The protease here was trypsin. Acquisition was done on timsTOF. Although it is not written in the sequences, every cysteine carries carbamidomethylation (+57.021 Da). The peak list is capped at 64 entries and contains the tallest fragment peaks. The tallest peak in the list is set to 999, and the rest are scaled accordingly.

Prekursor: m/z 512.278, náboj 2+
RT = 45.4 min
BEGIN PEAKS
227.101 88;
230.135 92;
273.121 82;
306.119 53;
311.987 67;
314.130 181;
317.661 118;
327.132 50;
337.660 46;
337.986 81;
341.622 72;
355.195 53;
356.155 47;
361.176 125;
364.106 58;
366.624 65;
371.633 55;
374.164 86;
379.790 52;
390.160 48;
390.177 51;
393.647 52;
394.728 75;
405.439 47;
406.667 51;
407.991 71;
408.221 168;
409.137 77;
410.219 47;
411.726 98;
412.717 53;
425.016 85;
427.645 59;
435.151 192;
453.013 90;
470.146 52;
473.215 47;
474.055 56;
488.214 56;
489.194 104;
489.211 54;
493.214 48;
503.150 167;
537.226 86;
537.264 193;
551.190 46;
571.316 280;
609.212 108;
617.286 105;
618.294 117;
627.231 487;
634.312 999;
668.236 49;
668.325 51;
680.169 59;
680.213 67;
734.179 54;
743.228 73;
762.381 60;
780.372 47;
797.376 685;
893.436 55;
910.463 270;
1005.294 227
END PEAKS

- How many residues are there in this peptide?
  The peptide has 8 residues.

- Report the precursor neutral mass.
  Neutral mass = 2 × (m/z − 1.00728) = 1022.541 Da.

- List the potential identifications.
  ILYPEFNK
Match probability: 99%

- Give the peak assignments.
  408.221	y3
537.264	y4
634.312	y5
317.661	y5++
797.376	y6
910.463	y7
617.286	y5-NH3
893.436	y7-NH3
390.160	internal YPE
488.214	internal PEFN

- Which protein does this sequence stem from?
  Oviduct-specific glycoprotein (OVGP1, Q28042), residues 73 to 80 (shared; other genes: 1).